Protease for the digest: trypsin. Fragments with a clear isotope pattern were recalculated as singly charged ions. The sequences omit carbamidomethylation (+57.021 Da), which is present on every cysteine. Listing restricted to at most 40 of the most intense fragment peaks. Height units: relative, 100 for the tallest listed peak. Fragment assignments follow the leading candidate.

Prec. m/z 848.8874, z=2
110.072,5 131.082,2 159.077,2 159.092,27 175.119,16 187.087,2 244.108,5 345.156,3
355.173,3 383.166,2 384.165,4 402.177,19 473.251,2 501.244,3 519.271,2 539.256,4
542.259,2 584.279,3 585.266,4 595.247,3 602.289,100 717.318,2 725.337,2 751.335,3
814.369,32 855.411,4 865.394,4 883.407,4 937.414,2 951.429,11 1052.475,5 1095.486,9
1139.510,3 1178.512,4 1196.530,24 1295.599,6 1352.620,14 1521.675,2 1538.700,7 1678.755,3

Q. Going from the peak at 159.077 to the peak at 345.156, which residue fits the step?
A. Gap: 186.079 | Match: tryptophan (W) | Residue mass: 186.079

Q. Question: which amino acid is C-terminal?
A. Arginine (R)

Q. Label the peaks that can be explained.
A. imm(H) 110.072 | a(2) 131.082 | b(2) 159.077 | imm(W) 159.092 | y(1) 175.119 | internal-WG 244.108 | b(3) 345.156 | internal-GSTH 383.166 | b(4)-H2O 384.165 | b(4) 402.177 | a(5) 473.251 | b(5) 501.244 | y(5)-H2O 584.279 | y(5)-NH3 585.266 | y(5) 602.289 | y(6) 717.318 | y(7) 814.369 | a(9) 855.411 | b(9)-H2O 865.394 | b(9) 883.407 | y(8) 951.429 | y(9) 1052.475 | b(11) 1095.486 | y(10) 1139.510 | y(11)-H2O 1178.512 | y(11) 1196.530 | y(12) 1295.599 | y(13) 1352.620 | y(14)-NH3 1521.675 | y(14) 1538.700

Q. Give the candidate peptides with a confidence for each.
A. SAWGVGSTHPDPSQDR - 99%

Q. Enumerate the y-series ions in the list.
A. y1, y5, y6, y7, y8, y9, y10, y11, y12, y13 and y14.

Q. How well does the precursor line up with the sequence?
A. Calculation gives m/z 848.8873, hence an error of +0.1 ppm.